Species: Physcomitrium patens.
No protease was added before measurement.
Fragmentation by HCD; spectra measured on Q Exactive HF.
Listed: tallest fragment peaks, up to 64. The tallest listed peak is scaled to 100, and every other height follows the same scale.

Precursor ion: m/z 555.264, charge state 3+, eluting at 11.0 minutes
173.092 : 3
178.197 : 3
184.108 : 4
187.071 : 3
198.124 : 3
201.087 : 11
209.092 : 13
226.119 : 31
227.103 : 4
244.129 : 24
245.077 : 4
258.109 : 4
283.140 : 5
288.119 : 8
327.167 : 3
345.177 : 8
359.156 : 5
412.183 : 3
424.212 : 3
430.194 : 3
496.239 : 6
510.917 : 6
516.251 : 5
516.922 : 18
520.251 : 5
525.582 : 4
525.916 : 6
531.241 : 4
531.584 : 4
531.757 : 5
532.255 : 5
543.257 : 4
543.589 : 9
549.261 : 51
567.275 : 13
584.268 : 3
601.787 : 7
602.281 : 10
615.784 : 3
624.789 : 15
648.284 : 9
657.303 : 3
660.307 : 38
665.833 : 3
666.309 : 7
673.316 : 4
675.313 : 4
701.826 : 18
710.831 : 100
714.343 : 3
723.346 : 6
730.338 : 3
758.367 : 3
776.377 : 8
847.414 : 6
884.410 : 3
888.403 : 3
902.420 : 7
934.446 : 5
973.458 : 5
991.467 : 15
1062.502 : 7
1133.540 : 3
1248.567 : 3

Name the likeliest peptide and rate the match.
DKTADAAGSAKDKADEA - 0.99

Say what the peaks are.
{"y_6": 648.28, "y_7": 776.38, "y_8": 847.41, "y_8^2": 424.21, "y_9": 934.45, "y_10": 991.47, "y_10^2": 496.24, "y_11": 1062.50, "y_11^2": 531.76, "y_12": 1133.54, "y_12^2": 567.28, "y_13": 1248.57, "y_13^2": 624.79, "y_14^2": 660.31, "y_15^2": 710.83, "y_16^3": 516.92, "b_2": 244.13, "b_3": 345.18, "b_3^2": 173.09, "b_5": 531.24, "b_6": 602.28, "b_7": 673.32, "b_8": 730.34, "b_10": 888.40, "b_14^2": 665.83, "b_15^2": 723.35, "y_2-H2O": 201.09, "y_7-H2O": 758.37, "y_10-H2O": 973.46, "y_13-H2O^2": 615.78, "y_15-H2O^2": 701.83, "b_2-H2O": 226.12, "b_2-NH3": 227.10, "b_3-H2O": 327.17, "b_6-H2O": 584.27, "b_15-H2O^2": 714.34, "precursor-H2O^3": 549.26, "internal AD": 187.07, "internal DE": 245.08, "internal ADA": 258.11, "internal TAD": 288.12, "internal TADA": 359.16, "internal DKAD": 430.19, "y_11^2+i": 532.26}